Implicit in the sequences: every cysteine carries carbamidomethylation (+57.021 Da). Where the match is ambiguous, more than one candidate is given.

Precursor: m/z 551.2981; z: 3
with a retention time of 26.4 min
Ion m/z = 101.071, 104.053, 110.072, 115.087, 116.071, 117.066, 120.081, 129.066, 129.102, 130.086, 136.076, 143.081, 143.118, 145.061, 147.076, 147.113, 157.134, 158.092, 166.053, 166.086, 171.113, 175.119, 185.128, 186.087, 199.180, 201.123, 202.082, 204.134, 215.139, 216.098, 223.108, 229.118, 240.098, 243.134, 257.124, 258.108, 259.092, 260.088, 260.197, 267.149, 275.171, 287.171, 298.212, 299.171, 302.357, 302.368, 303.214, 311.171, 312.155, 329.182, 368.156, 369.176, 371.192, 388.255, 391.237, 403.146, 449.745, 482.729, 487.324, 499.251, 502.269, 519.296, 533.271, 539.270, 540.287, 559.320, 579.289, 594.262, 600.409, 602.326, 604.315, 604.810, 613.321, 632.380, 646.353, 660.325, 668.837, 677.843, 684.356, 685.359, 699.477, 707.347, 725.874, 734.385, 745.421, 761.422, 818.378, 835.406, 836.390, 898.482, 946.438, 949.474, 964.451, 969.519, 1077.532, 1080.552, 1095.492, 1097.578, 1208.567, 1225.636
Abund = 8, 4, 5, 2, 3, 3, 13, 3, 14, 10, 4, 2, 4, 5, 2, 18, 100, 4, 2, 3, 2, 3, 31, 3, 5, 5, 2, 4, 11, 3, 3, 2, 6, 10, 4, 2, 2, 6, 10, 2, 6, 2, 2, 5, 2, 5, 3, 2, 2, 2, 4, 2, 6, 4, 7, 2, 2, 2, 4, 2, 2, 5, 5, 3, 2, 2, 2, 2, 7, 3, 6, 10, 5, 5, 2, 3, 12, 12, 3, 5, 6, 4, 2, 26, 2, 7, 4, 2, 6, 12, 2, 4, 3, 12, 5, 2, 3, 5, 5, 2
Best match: AIIEQQAHEIQMLK
Confidence in the match: 0.60
Competing matches: AILEQQAHEIQMLK [0.35]
Leucine and isoleucine cannot be told apart here.
Precursor neutral mass: 1650.872 Da
Peak identities, taking the likeliest candidate:
m/z 101.071: Imm-Q
m/z 104.053: Imm-M
m/z 110.072: Imm-H
m/z 129.102: y1-H2O
m/z 130.086: y1-NH3
m/z 147.113: y1
m/z 157.134: a2
m/z 185.128: b2
m/z 215.139: internal IE-CO
m/z 240.098: internal EQ-H2O
m/z 243.134: internal IE
m/z 257.124: internal QQ
m/z 258.108: internal EQ
m/z 260.197: y2
m/z 298.212: b3
m/z 371.192: internal IEQ
m/z 391.237: y3
m/z 449.745: y7(2+)
m/z 499.251: internal IEQQ
m/z 502.269: y4-NH3
m/z 519.296: y4
m/z 540.287: y9-H2O(2+)
m/z 604.315: y10-H2O(2+)
m/z 604.810: y10-NH3(2+)
m/z 613.321: y10(2+)
m/z 632.380: y5
m/z 668.837: y11-H2O(2+)
m/z 677.843: y11(2+)
m/z 725.874: y12-NH3(2+)
m/z 734.385: y12(2+)
m/z 761.422: y6
m/z 898.482: y7
m/z 969.519: y8
m/z 1080.552: y9-NH3
m/z 1097.578: y9
m/z 1225.636: y10

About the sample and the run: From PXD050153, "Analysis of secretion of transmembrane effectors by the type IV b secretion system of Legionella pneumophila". The sample material stems from Legionella pneumophila. Peptides were generated by digestion with trypsin. Precursors were fragmented using HCD; instrument: Q Exactive.